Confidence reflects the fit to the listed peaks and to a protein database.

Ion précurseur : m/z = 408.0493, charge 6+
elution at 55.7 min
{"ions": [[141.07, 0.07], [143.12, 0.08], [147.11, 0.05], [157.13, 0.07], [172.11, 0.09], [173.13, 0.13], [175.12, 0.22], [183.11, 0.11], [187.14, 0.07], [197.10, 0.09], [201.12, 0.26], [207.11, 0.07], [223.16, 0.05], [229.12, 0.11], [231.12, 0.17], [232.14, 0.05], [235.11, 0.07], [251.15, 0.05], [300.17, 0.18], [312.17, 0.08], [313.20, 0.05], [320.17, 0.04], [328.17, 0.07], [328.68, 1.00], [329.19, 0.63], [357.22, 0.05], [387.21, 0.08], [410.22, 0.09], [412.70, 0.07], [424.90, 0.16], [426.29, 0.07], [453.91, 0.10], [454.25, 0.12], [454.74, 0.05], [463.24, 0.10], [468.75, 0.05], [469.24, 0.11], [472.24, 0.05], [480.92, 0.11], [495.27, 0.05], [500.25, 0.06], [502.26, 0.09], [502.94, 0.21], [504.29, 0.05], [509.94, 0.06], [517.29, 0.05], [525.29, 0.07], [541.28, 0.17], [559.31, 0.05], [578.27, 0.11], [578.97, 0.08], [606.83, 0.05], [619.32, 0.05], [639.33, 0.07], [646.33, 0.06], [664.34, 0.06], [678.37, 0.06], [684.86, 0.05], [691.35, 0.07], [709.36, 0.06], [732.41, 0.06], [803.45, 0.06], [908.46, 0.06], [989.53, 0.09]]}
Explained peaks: 175.12: y1 | 232.14: y2 | 329.19: y3 | 300.17: y6²⁺ | 328.68: y7²⁺ | 410.22: y8²⁺ | 502.26: y10²⁺ | 387.21: y11³⁺ | 424.90: y12³⁺ | 453.91: y13³⁺ | 502.94: y14³⁺ | 541.28: y15³⁺ | 578.97: y16³⁺ | 229.12: b2 | 709.36: b6 | 469.24: b8²⁺ | 480.92: b12³⁺ | 509.94: b13³⁺ | 312.17: y3-NH3 | 525.29: y5-NH3 | 639.33: y7-NH3 | 320.17: y7-NH3²⁺ | 691.35: b6-H2O | 201.12: a2 | 207.11: internal FS-CO | 223.16: internal HI-CO | 235.11: internal FS | 251.15: internal HI | 328.17: internal GGGR | 357.22: internal SLR | 454.25: y13³⁺ M+1
Peptide matches: {"LDSQKHIDFSLRSPYGGGRPGR": "99%"}
Modifications: none | Explained intensity: 66% | Backbone bonds with an ion: 15 of 21 | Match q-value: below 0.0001 | Protein's organism: Equus caballus | Precursor neutral mass: 2442.252 Da

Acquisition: Species sampled: Equus caballus. Plasma lysed in Na2CO3 with inhibitors, sonicated, urea/thiourea denatured, reduced (DTT), alkylated (iodoacetamide), Lys-C/trypsin digested, lipids precipitated with formic acid, desalted; processed in batches of 12; LC-MS/MS on Orbitrap (Exactive Plus / Exploris 480). Peptides were produced with trypsin as the protease. Dissociation method: HCD.